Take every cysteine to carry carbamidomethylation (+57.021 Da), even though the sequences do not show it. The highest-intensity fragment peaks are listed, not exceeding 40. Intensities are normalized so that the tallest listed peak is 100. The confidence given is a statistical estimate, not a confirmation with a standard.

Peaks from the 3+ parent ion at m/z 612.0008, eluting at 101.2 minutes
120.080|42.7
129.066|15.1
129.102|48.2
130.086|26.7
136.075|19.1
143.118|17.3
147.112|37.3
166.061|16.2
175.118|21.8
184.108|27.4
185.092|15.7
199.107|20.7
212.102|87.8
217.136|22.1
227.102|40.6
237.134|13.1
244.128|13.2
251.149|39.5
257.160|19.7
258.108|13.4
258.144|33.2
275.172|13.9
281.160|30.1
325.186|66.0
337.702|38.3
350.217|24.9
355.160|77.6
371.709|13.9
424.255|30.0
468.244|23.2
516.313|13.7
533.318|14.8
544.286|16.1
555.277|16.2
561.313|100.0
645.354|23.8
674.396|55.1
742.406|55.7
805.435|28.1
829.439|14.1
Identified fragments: 561.31 [b(5)], 212.10 [b(2)], 355.16 [int. PEQ], 325.19 [b(3)], 742.41 [y(6)], 674.40 [b(6)], 129.10 [y(1)-18], 227.10 [int. PE], 251.15 [int. HL], 337.70 [b(6)^2], 147.11 [y(1)], 258.14 [y(2)-17], 281.16 [b(5)^2], 424.26 [b(4)], 805.44 [b(7)], 184.11 [a(2)], 130.09 [y(1)-17], 350.22 [int. IVH], 645.35 [y(5)], 468.24 [int. PEQI], 199.11 [int. PE-28], 257.16 [y(2)-18], 544.29 [b(5)-17], 185.09 [int. SP], 533.32 [a(5)], 829.44 [y(7)], 275.17 [y(2)], 371.71 [y(6)^2], 516.31 [y(4)], 258.11 [int. EQ], 237.13 [int. VH]
Putative IDs:
  (+26)-ANIVHLMLSSPEQIQK (confidence 0.90)
PTMs: an acetaldehyde adduct on the N-terminus | Calculated mass: 1832.9819 Da | Matched intensity: 85% | Bonds covered: 12 of 15 | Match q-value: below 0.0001 | Organism: Homo sapiens

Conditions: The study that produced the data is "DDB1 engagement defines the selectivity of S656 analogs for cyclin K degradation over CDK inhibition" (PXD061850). Taxon: Homo sapiens. Conditions of this sample: strain: OCI-AML5; material: cells. The protease here was trypsin. Mass spectrometer Q Exactive HF, fragmentation HCD.